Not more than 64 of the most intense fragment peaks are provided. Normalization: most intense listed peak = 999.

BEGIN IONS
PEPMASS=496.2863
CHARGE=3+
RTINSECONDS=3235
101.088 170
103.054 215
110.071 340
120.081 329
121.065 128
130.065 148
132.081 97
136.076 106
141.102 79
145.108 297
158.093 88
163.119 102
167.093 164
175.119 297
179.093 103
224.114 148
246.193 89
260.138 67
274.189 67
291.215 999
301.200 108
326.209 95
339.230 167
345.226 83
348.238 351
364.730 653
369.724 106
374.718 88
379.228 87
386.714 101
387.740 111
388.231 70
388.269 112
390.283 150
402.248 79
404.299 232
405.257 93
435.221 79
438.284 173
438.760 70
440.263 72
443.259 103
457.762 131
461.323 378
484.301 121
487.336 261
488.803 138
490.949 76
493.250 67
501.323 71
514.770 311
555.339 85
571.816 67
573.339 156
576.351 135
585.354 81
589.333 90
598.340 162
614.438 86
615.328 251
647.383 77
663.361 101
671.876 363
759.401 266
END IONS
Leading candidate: [iTRAQ4plex]-LSVEADINGLRR
Match probability: 99%
Mods: an iTRAQ 4-plex tag on the N-terminus | Chemical formula: C60[13C]3H111N20[15N]O20 | Calculated monoisotopic mass: 1485.8385 Da | Precursor error: -1.0 ppm | Backbone bonds with an ion: 6 of 11 | Order not shown by the fragments: V3-E4, A5-D6, I7-N8, G9-R11
Labelled peaks: 145.108: whole tag | 158.093: y1-NH3 | 175.119: y1 | 345.226: b2 | 364.730: y6^2+ | 457.762: y8^2+ | 484.301: y4-NH3 | 501.323: y4 | 571.816: y10^2+ | 573.339: b4 | 598.340: y5-NH3 | 615.328: y11^2+ | 759.401: b6

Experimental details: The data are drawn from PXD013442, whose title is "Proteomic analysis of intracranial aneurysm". Source organism: Homo sapiens. Sample details: material: brain vessel tissue; groups in itraq mix: control and three intracranial aneurysm subgroups (pooled). Digestion protease: trypsin. Instrument and fragmentation method: LTQ Orbitrap, HCD.